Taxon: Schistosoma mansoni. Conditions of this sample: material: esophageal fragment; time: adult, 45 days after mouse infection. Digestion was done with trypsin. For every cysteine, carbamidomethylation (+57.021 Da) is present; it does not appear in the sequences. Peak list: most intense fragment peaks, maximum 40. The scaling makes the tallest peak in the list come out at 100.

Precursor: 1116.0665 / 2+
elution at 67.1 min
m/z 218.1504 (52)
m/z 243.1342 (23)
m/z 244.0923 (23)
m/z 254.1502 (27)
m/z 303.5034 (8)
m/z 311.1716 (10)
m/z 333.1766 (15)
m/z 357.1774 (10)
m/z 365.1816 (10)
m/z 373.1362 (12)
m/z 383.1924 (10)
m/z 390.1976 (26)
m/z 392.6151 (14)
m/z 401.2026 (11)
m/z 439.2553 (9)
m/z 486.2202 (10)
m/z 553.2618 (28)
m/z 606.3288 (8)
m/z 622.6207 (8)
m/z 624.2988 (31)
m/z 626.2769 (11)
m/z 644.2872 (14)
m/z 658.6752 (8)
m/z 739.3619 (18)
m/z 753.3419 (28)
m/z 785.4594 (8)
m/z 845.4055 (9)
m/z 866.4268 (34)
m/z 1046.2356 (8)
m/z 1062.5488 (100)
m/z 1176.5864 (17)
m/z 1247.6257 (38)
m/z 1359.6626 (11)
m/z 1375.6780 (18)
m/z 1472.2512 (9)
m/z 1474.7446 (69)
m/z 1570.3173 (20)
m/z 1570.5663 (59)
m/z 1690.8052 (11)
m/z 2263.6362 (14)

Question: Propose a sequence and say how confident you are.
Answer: GTLEDQIVQANPVLEAYGN(deam)AK
Estimated confidence: near certain

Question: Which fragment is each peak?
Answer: 218.1504: y2; 243.1342: internal LE; 244.0923: internal DQ; 254.1502: b3-H2O; 311.1716: internal NPV; 333.1766: y3; 357.1774: internal DQI; 373.1362: internal EDQ; 383.1924: b4-H2O; 390.1976: y4; 401.2026: b4; 439.2553: internal PVLE; 486.2202: internal LEDQ; 553.2618: y5; 624.2988: y6; 626.2769: b6-H2O; 644.2872: b6; 739.3619: b7-H2O; 753.3419: y7; 866.4268: y8; 1062.5488: y10; 1176.5864: y11; 1247.6257: y12; 1375.6780: y13; 1474.7446: y14

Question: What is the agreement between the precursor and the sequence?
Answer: Compared with the calculated m/z (1116.0631), the error amounts to +3.0 ppm.